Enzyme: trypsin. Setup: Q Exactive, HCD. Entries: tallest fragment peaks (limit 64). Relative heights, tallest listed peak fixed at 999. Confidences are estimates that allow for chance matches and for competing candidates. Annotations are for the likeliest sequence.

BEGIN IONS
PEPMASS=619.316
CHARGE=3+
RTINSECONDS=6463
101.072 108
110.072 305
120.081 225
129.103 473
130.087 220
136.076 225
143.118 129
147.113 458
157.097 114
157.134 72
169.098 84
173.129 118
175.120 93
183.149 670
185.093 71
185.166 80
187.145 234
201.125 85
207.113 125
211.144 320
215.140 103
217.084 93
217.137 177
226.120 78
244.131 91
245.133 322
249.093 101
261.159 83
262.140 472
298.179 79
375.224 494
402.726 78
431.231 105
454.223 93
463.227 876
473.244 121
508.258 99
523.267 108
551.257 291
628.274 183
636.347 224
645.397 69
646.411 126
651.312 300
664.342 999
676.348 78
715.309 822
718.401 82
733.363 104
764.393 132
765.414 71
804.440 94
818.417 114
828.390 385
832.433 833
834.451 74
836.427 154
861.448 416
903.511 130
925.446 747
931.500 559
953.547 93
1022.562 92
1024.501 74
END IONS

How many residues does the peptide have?
17 amino acid residues.

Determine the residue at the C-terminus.
Lysine, written K.

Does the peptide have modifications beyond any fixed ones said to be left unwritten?
Yep: oxidation on M14.

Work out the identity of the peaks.
b6 664.342
y8 2+ 463.227
b8 832.433
y6 715.309
y8 925.446
int. LP-CO 183.149
b9 931.500
a2 129.103
y1 147.113
y8-CH4SO 861.448
y7 828.390
int. LP 211.144
immonium H 110.072
y6-CH4SO 651.312
b5 551.257
immonium Y 136.076
a6 636.347
y1-NH3 130.087
y5 628.274
y7-CH4SO 764.393
a9 903.511
int. LS-CO 173.129
b2 157.097
immonium Q 101.072
y8-CH4SO 2+ 431.231
a8 804.440
y8-H2O 2+ 454.223
y2-NH3 244.131
int. LS 201.125
int. PA 169.098
y2 261.159
int. PLS 298.179

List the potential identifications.
GVQEHLPAVPLSGM[Oxidation]YNK (confident, 99%)

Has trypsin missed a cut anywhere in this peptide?
No.

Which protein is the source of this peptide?
Ubiquitin family domain containing 1 (UBFD1, A0A8V0Z754, Gallus gallus), residues 179 to 195.

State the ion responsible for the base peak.
The ion b6 gives the peak at m/z 664.342; it corresponds to the first 6 residues (GVQEHL), charge 1+.